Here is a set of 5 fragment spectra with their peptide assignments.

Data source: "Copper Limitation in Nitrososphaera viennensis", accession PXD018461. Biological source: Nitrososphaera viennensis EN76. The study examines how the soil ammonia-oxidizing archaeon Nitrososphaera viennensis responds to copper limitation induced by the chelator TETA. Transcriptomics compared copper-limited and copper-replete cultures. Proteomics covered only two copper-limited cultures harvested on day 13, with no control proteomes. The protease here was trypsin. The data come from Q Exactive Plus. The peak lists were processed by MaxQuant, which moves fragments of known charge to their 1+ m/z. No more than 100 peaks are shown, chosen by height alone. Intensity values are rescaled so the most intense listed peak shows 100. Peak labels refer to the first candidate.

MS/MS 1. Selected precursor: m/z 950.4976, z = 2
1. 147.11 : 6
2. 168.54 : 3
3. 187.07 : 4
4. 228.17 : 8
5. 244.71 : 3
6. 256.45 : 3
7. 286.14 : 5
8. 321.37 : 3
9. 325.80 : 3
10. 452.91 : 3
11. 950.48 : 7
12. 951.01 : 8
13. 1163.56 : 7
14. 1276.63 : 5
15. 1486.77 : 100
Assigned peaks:
147.11 → y1+
1163.56 → y11+
1276.63 → y12+
1486.77 → y14+
187.07 → b2+
286.14 → b3+
228.17 → y2-H2O+
Candidate: EGVKPLLTDEEVEGSAVK - 90%
Calculated monoisotopic mass: 1898.9837 Da
Precursor error: -1.6 ppm
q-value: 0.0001
Organism: Nitrososphaera viennensis

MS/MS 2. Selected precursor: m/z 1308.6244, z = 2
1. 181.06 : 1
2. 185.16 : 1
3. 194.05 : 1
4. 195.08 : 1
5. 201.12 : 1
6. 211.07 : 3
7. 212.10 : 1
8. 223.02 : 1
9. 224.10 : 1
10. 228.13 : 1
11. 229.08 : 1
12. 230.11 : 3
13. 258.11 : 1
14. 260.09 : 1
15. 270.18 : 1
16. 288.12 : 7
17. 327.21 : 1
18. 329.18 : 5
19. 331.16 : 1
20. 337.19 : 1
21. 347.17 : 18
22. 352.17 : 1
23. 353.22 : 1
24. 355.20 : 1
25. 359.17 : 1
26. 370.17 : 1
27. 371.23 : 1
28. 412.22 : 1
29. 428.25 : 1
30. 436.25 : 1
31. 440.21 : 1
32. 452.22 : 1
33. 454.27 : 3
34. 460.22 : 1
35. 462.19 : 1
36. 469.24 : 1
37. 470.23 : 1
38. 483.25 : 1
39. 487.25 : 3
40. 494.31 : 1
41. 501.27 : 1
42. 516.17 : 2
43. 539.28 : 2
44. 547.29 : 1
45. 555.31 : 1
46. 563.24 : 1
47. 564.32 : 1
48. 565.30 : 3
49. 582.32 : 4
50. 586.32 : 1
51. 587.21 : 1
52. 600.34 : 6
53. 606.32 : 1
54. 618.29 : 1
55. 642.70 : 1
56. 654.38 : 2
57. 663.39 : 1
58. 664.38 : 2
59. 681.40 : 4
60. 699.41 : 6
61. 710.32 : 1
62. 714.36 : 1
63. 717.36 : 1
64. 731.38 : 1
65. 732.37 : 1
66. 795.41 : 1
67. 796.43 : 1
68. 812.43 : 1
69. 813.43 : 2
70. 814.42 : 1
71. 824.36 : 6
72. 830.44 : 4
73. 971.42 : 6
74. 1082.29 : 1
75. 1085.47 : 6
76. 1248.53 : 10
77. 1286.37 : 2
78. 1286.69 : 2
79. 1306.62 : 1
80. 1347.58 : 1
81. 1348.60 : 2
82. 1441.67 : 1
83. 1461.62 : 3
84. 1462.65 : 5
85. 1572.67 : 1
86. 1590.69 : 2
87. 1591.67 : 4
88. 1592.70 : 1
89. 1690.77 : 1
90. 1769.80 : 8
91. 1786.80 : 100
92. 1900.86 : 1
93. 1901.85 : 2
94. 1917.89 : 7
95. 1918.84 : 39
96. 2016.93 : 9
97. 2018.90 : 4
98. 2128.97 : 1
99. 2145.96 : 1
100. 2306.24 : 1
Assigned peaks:
347.17 → y3+
462.19 → y4+
563.24 → y5+
710.32 → y6+
824.36 → y8+
971.42 → y9+
1085.47 → y10+
1248.53 → y11+
1347.58 → y12+
1461.62 → y13+
1590.69 → y14+
1786.80 → y16+
2016.93 → y18+
270.18 → b3+
371.23 → b4+
600.34 → b6+
699.41 → b7+
830.44 → b8+
1572.67 → y14-H2O+
1769.80 → y16-NH3+
353.22 → b4-H2O+
454.27 → b5-H2O+
582.32 → b6-H2O+
681.40 → b7-H2O+
812.43 → b8-H2O+
813.43 → b8-NH3+
185.16 → a2+
212.10 → internal-TQ-H2O
228.13 → internal-QV
230.11 → internal-TQ
329.18 → internal-TQV
331.16 → internal-TTQ
359.17 → internal-QVM
440.21 → internal-PVEN
460.22 → internal-TQVM
539.28 → internal-PVENV
Candidate: VLGTTQVMPVENVYNFGGFTDGDR - 90%
Calculated monoisotopic mass: 2615.2326 Da
Precursor error: +0.6 ppm
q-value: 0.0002
Organism: Nitrososphaera viennensis

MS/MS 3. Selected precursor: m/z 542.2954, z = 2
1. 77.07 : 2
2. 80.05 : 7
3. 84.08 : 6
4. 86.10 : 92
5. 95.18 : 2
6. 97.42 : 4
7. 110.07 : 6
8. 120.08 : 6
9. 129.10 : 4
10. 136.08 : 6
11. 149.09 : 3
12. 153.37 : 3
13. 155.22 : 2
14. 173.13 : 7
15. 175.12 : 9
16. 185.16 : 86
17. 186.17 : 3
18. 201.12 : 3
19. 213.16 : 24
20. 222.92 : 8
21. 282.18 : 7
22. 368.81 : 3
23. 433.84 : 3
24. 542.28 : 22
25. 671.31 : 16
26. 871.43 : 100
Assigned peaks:
175.12 → y1+
671.31 → y5+
871.43 → y7+
213.16 → b2+
282.18 → b3-H2O+
185.16 → a2+
173.13 → internal-SL-CO
201.12 → internal-SL
86.10 → imm(L/I)
120.08 → imm(F)
136.08 → imm(Y)
186.17 → a2+ isotope
Candidate: LVSLEGFYR - 90%
Calculated monoisotopic mass: 1082.5760 Da
Precursor error: +0.2 ppm
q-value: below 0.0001
Organism: Nitrososphaera viennensis

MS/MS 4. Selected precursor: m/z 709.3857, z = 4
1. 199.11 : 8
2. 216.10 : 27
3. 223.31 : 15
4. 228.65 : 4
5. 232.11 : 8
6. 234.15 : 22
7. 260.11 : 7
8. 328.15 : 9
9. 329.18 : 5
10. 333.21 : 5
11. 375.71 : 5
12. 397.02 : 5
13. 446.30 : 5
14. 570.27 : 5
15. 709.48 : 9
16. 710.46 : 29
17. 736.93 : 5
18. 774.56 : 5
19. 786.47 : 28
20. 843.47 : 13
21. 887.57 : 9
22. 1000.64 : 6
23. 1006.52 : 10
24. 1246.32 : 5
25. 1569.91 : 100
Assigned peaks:
234.15 → y2+
333.21 → y3+
446.30 → y4+
887.57 → y8+
1000.64 → y9+
736.93 → y13++
1569.91 → y14+
216.10 → b2+
329.18 → b3+
843.47 → b8+
1006.52 → b9+
199.11 → internal-PT
232.11 → internal-C[+57.0215]V-CO
260.11 → internal-C[+57.0215]V
328.15 → internal-PTE
570.27 → internal-PTELE
Candidate: SQLDKGTLYC[+57.0215]VPTELEIKLAELVSK - 90%
Calculated monoisotopic mass: 2833.5147 Da
Precursor error: -0.4 ppm
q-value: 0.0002
Organism: Nitrososphaera viennensis

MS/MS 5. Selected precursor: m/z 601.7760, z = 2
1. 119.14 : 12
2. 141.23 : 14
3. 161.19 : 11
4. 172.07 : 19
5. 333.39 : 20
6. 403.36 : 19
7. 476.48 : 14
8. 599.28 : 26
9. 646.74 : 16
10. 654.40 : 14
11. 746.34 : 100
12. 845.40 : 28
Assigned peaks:
599.28 → y5+
746.34 → y6+
845.40 → y7+
172.07 → b2+
Candidate: GNGEVFSYSSR - 90%
Calculated monoisotopic mass: 1201.5364 Da
Precursor error: +0.9 ppm
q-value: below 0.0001
Organism: Nitrososphaera viennensis